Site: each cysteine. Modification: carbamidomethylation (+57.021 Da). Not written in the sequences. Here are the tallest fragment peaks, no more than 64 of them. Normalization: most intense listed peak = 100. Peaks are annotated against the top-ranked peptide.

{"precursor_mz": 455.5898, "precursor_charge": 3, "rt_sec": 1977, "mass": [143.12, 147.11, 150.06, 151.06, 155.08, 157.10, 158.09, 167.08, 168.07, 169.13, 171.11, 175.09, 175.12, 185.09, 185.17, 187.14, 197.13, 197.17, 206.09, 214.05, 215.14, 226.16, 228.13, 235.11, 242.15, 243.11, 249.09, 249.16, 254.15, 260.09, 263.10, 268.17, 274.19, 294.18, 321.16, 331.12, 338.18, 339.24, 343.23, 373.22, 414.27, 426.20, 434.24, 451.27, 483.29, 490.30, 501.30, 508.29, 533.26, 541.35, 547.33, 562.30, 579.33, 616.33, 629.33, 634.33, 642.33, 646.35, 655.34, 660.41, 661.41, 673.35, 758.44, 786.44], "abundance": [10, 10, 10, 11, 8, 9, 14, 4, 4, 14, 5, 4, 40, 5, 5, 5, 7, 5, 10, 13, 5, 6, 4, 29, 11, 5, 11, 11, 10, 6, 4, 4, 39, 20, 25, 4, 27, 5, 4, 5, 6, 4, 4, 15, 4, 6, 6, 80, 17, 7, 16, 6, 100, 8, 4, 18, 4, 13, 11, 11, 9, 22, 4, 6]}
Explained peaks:
mz,ion
175.12,y(1)+
338.18,y(2)+
451.27,y(3)+
508.29,y(4)+
579.33,y(5)+
343.23,b(3)+
414.27,b(4)+
501.30,b(5)+
616.33,b(6)+
673.35,b(7)+
786.44,b(8)+
158.09,y(1)-NH3+
321.16,y(2)-NH3+
434.24,y(3)-NH3+
562.30,y(5)-NH3+
483.29,b(5)-H2O+
242.15,b(5)-H2O++
655.34,b(7)-H2O+
758.44,a(8)+
143.12,GI-CO internal
171.11,GI internal
187.14,TL-CO internal
197.13,TL-H2O internal
215.14,TL internal
260.09,SDG internal
331.12,ASDG internal
Proposed peptide: KTLASDGIAGLYR (high)
Mods: none; Molecular formula: C60H101N17O19; Calculated monoisotopic mass: 1363.7460 Da; Bonds covered: 10 of 12; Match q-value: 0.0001; Protein: ADP/ATP translocase (MMYC01_202288, A0A175W8L2); Location: 173-185; Species: Madurella mycetomatis; Stretches of unproven order: K1-L3

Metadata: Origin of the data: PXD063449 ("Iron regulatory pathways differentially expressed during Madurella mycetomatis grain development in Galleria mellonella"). The material is from Madurella mycetomatis. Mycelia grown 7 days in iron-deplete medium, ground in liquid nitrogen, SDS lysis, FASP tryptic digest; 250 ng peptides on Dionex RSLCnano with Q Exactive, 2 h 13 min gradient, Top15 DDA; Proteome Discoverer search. The sample: strain: MM55; material: mycelia; treatment: iron limitation; time: 7 days; medium: iron-deplete yeast nitrogen base with glucose and glutamine, pH 6.5; extract: SDS lysate, FASP tryptic digest. Enzyme used for proteolysis: trypsin. The mass spectrometer used was Q Exactive, with HCD as the fragmentation method.